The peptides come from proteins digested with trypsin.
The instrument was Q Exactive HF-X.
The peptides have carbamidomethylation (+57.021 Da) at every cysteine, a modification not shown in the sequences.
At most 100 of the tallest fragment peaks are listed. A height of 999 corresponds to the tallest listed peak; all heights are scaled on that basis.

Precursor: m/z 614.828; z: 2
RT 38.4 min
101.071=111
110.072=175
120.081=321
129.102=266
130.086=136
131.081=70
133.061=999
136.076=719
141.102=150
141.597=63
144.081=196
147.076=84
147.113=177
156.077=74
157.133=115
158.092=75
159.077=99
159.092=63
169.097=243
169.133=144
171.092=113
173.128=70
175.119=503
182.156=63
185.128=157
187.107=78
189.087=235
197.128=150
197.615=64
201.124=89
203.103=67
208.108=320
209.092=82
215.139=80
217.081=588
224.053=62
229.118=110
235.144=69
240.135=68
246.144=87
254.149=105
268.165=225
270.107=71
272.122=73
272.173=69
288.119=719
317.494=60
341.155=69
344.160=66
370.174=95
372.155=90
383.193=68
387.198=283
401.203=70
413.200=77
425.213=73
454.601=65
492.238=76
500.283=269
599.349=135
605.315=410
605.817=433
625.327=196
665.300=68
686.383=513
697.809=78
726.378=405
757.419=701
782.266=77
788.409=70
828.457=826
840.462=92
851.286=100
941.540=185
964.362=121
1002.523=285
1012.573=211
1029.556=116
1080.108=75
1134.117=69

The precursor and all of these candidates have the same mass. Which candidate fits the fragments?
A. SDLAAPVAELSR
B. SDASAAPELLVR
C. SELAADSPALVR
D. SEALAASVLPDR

Answer: D

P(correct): 99%
Matched peaks:
y1-NH3 158.09
y1 175.12
a2 189.09
b2 217.08
b3-H2O 270.11
b3 288.12
y3-NH3 370.17
b4-H2O 383.19
y3 387.20
b4 401.20
y4 500.28
y5 599.35
y6 686.38
y7 757.42
y8 828.46
y9 941.54
y10 1012.57